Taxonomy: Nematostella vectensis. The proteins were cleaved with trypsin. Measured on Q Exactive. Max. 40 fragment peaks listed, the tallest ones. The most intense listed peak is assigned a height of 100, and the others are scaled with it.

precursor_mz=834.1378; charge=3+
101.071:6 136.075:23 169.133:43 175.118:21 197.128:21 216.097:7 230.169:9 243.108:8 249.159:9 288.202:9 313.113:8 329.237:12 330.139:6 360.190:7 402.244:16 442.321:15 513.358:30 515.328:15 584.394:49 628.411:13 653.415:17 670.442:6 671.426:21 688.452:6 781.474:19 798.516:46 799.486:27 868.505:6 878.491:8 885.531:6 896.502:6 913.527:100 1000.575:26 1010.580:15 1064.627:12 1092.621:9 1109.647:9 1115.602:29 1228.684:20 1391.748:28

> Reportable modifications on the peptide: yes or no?
Yes, it carries a TMT 6/10/11-plex tag on the N-terminus.

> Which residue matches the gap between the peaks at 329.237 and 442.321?
The separation is 113.084, consistent with leucine or isoleucine (L/I) at residue mass 113.084.

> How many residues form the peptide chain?
The peptide is 21 residues long.

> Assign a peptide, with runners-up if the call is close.
1. [+229.1629]-VIAASQNPVYLDSDGLLLNLR: secure

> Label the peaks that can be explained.
- imm. Q, 101.07
- imm. Y, 136.08
- internal PV-CO, 169.13
- y1, 175.12
- internal PV, 197.13
- internal SQ, 216.10
- intact tag, 230.17
- internal QN, 243.11
- y2, 288.20
- b1, 329.24
- internal SQN, 330.14
- internal PVY, 360.19
- y3, 402.24
- b2, 442.32
- b3, 513.36
- y4, 515.33
- b4, 584.39
- y5, 628.41
- b5-H2O, 653.42
- b5, 671.43
- b6-H2O, 781.47
- y7, 798.52
- b6, 799.49
- a7, 885.53
- b7-NH3, 896.50
- b7, 913.53
- y9, 1000.58
- b8, 1010.58
- b9-NH3, 1092.62
- b9, 1109.65
- y10, 1115.60
- y11, 1228.68
- y12, 1391.75

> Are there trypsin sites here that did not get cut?
Zero.

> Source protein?
Prohibitin (NEMVEDRAFT_v1g242223, A7S1L7), residues 262 to 282.